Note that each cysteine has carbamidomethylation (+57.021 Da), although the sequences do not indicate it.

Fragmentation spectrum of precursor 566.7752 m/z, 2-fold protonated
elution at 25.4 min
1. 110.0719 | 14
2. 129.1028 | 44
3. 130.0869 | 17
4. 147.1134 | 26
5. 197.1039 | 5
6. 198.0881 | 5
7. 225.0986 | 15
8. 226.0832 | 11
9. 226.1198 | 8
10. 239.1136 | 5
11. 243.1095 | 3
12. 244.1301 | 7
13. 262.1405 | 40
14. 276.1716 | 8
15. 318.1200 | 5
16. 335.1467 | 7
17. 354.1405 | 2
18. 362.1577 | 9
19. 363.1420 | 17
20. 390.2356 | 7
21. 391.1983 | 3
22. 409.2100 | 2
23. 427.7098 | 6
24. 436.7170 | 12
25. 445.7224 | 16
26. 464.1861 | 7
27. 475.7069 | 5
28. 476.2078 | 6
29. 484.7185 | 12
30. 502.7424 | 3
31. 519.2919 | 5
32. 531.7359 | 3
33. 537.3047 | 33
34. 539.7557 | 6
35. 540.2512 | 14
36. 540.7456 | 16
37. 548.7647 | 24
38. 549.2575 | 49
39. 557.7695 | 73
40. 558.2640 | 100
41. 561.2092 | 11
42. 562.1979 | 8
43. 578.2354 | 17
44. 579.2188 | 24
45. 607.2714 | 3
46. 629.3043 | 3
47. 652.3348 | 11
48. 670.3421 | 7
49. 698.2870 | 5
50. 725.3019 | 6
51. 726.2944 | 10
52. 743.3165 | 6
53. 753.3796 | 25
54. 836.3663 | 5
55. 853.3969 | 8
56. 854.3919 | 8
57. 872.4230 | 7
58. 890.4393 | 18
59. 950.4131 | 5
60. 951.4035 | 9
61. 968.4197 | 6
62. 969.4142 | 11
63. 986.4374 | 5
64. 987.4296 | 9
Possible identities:
#1 QNHTDFKDK 99%
Formula: C48H73N15O17
Calculated mass: 1131.5309 Da
Error: +4.4 ppm
Explained intensity: 72%
Bond coverage: 8 of 8
Taxon: Homo sapiens
Observed mass: 1131.536 Da
Explained peaks:
110.0719	immonium H
129.1028	y1-H2O+
130.0869	y1-NH3+
147.1134	y1+
225.0986	b2-H2O+
226.0832	b2-NH3+
239.1136	int(HT)
243.1095	b2+
244.1301	y2-H2O+
262.1405	y2+
276.1716	int(FK)
354.1405	int(HTD)
362.1577	b3-H2O+
363.1420	b3-NH3+
390.2356	y3+
391.1983	int(DFK)
436.7170	y7-H2O++
445.7224	y7++
464.1861	b4-NH3+
484.7185	b8-H2O++
502.7424	y8++
519.2919	y4-H2O+
537.3047	y4+
557.7695	precursor-H2O++
558.2640	precursor-NH3++
578.2354	b5-H2O+
579.2188	b5-NH3+
652.3348	y5+
725.3019	b6-H2O+
743.3165	b6+
753.3796	y6+
853.3969	b7-H2O+
872.4230	y7-H2O+
890.4393	y7+
968.4197	b8-H2O+
969.4142	b8-NH3+
986.4374	b8+

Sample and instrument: Organism of origin: Homo sapiens. Frag. method: HCD.